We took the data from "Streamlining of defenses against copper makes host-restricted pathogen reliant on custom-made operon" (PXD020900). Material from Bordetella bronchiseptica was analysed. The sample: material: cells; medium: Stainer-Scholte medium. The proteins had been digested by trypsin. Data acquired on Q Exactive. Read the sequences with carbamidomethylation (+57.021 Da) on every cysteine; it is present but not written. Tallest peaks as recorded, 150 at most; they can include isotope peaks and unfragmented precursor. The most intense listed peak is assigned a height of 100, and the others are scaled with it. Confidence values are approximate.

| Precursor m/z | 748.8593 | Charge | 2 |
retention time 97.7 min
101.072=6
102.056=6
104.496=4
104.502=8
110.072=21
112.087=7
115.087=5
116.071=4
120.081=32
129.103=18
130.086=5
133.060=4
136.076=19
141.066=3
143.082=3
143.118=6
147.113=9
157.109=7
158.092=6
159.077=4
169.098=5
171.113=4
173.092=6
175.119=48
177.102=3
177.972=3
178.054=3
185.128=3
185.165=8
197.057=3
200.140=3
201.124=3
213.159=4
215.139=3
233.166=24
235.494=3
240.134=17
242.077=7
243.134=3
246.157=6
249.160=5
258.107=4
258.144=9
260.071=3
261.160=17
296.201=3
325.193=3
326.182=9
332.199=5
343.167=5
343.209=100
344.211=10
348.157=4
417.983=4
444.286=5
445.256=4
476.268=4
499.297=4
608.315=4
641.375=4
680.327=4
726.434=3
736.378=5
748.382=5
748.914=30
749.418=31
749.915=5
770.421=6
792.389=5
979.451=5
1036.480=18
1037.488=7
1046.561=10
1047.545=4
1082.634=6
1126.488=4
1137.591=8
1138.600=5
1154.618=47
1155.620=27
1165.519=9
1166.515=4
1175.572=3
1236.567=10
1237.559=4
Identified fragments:
101.072: Imm-Q
102.056: Imm-E
112.087: Imm-R-NH3
120.081: Imm-F
136.076: Imm-Y
157.109: y1-H2O
158.092: y1-NH3
175.119: y1
233.166: a2
246.157: y2
258.107: int(AEG)
261.160: b2
332.199: b3
445.256: y4
608.315: y5
736.378: y6
979.451: y9
1036.480: y10
1037.488: y10+i
1165.519: y11
1166.515: y11+i
1236.567: y12
Best hit: FLAEGGGEQYAQAR
Probability: 0.99
Close rivals: none in contention
Elemental formula: C65H97N19O22 | Mass error: -1.0 ppm | Explained intensity: 31% | Bond coverage: 9 of 13 | Observed mass: 1495.704 Da | Order not shown by the fragments: F1-L2, G6-E8, A11-Q12